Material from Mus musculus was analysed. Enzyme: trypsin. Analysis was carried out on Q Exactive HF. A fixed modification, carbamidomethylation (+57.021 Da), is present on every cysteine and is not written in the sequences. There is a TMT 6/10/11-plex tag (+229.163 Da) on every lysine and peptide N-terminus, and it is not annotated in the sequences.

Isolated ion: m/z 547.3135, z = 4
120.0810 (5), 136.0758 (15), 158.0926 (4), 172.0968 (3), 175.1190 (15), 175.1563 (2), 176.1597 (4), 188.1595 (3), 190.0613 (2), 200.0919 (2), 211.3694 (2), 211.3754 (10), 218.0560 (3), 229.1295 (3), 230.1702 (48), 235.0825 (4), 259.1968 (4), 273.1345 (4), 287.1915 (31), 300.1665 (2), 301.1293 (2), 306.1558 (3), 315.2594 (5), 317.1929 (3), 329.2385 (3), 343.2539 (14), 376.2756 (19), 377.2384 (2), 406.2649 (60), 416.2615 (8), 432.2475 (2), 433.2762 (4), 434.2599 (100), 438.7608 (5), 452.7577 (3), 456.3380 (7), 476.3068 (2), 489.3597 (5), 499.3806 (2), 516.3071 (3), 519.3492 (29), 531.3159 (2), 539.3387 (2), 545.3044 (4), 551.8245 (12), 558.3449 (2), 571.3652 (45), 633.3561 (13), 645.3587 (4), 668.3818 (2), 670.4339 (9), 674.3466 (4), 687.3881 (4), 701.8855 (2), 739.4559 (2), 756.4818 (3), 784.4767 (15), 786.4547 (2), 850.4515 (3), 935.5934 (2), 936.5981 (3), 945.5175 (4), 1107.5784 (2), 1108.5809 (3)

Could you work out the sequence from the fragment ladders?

For precursor m/z 547.3135 and charge 4+: neutral mass 2185.225 Da.

With water plus a proton (19.018) as the starting point, the y ladder from the C-terminus reads:
y1 175.1190: +156.1012 = R
y3 317.1929: +142.0739 = tentatively A + A
y4 416.2615: +99.0686 = V
y5 545.3044: +129.0429 = E
y6 674.3466: +129.0422 = E
Beyond the last y ion, up to the whole peptide (MH+): 1511.89 = residues left unassigned

b series, reading in from the N-terminus, initial value a proton (1.007):
b1 343.2539: +342.2466 = L/I with the terminal +229.16
b2 456.3380: +113.0841 = L/I
b3 571.3652: +115.0272 = D
b4 670.4339: +99.0687 = V
b5 784.4767: +114.0428 = N

Joining the ladders at b 784.4767 and y 674.3466: 728.42 = residues left unassigned

From these steps alone: LLDVN<gap 728.42>EEV<gap 142.0739>R. I and L are not distinguished.

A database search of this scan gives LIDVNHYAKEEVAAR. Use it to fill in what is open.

Gap 728.42 -> HYAK[+229.1629] (728.417)
Gap 142.0739 -> AA (142.074)
Calculated mass 2185.226 Da; observed 2185.225 Da.

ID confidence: 99%
Peak labels:
175.1190 y1
317.1929 y3
416.2615 y4
545.3044 y5
674.3466 y6
516.3071 y7++
551.8245 y8++
633.3561 y9++
701.8855 y10++
343.2539 b1
456.3380 b2
571.3652 b3
670.4339 b4
784.4767 b5
158.0926 y1-NH3
229.1295 y2-NH3
300.1665 y3-NH3
452.7577 b6-NH3++
315.2594 a1
756.4818 a5
558.3449 internal-AKE
687.3881 internal-AKEE
136.0758 immonium Y
230.1702 tag ion